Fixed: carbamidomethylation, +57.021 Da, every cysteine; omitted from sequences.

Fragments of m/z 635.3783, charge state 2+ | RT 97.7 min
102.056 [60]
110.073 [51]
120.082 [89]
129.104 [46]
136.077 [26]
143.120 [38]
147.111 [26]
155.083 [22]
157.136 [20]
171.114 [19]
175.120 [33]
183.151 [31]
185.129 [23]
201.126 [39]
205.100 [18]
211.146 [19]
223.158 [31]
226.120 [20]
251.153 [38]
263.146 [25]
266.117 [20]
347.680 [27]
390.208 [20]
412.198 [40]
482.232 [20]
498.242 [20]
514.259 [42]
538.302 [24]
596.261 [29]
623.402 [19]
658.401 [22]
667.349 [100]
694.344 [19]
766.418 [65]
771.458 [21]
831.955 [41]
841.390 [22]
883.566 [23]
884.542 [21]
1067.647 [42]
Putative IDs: unknown

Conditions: The sample originates from Homo sapiens. Sample conditions: strain: HK-2; material: cells. Enzyme: trypsin. MS2 spectra: HCD, acquired on Q Exactive.